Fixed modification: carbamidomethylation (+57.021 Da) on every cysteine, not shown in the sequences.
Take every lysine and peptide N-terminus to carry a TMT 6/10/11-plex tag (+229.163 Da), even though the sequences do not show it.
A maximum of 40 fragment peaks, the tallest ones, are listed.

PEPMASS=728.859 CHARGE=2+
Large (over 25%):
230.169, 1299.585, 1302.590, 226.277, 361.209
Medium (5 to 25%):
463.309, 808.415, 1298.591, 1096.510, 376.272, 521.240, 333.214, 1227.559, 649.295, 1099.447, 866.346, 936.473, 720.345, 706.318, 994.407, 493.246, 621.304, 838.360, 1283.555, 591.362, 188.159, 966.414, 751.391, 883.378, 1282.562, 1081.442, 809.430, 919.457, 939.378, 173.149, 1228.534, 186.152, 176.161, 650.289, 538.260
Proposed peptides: {"MCQGCQSK": "99%"}
Mods: only the fixed ones; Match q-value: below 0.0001; From protein: Zinc finger protein 740 (ZNF740, Q8NDX6); Position in protein: 178-185; Organism: Homo sapiens; Stretches of unproven order: none
Fragment matches: y1 +K at 376.272, y2 +S at 463.309, y3 +Q at 591.362, y4 +C at 751.391, y5 +G at 808.415, y6 +Q at 936.473, y7 +C at 1096.510, b1 +M at 361.209, b2 +C at 521.240, b3 +Q at 649.295, b4 +G at 706.318, b5 +C at 866.346, b6 +Q at 994.407, b7 +S at 1081.442, y6-NH3 at 919.457, a1 at 333.214, a2 at 493.246, a3 at 621.304, a6 at 966.414, precursor-NH3(2+) at 720.345, intact tag at 230.169

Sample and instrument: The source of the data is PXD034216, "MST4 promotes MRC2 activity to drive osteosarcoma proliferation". Taxon: Homo sapiens. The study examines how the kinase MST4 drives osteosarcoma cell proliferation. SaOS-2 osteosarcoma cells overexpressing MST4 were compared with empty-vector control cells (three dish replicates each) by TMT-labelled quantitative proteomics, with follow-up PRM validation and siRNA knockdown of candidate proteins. Recorded for this sample: strain: SaOS-2; material: osteosarcoma cells; tmt mix: MST4 overexpression and empty vector control, three replicates each. Proteolysis: trypsin. Instrument: Orbitrap Fusion; fragmentation: HCD.